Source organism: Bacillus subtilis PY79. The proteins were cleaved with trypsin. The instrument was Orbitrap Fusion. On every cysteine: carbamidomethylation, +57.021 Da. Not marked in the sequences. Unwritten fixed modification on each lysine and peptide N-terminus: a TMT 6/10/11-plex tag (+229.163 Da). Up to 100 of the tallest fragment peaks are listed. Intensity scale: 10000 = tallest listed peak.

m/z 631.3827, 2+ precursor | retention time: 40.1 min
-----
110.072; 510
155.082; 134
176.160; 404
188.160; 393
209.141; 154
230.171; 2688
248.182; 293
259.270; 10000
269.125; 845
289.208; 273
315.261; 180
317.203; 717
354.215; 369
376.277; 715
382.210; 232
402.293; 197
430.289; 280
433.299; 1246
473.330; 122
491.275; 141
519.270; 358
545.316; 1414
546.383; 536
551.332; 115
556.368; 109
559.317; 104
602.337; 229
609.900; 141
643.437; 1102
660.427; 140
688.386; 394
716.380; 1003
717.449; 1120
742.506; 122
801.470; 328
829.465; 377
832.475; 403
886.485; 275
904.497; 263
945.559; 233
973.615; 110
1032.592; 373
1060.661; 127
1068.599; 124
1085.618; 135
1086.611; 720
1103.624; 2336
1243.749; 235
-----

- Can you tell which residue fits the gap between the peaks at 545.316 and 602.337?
  Measured gap 57.021 versus residue mass 57.021: a match to glycine (G).

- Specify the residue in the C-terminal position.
  Lysine, symbol K.

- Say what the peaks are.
  y1 +K (376.28), y2 +G (433.30), y3 +L (546.38), y4 +N (660.43), y5 +G (717.45), y6 +D (832.48), y7 +L (945.56), b1 +S (317.20), b2 +L (430.29), b3 +D (545.32), b4 +G (602.34), b5 +N (716.38), b6 +L (829.47), b7 +G (886.49), a1 (289.21), a2 (402.29), a5 (688.39), a6 (801.47), intact tag (230.17)

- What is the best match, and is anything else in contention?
  SLDGNLGK 99%

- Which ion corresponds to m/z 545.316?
  At m/z 545.316: b3, corresponding to the first 3 residues (SLD), charge 1+.

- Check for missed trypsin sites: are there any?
  The peptide contains none.